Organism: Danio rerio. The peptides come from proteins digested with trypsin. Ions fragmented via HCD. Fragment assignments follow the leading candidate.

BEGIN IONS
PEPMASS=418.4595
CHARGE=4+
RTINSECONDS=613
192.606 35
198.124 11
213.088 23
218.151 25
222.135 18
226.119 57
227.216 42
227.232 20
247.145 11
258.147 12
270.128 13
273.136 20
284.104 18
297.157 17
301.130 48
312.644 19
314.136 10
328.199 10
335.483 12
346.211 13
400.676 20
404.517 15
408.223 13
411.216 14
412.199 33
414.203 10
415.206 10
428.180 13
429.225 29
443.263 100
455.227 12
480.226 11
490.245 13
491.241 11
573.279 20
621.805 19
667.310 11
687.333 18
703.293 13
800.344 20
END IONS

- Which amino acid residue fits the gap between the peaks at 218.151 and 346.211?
  Difference 128.060, in line with glutamine (Q) (residue mass 128.059).

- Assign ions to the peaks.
  218.151 [y2 +AK]; 346.211 [y3 +Q]; 443.263 [y4 +P]; 222.135 [y4(2+)]; 687.333 [y6 +ED]; 408.223 [y7(2+) +K]; 573.279 [y10(2+) +DTN]; 621.805 [y11(2+) +P]; 429.225 [b3 +KYH]; 328.199 [y3-H2O]; 411.216 [b3-H2O]; 412.199 [b3-NH3]; 312.644 [b5-NH3(2+)]; 414.203 [prec-NH3(4+)]; 297.157 [internal PQA]; 314.136 [internal PDT]; 428.180 [internal PDTN]

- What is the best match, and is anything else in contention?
  * KYHPDTNKEDPQAK (0.99)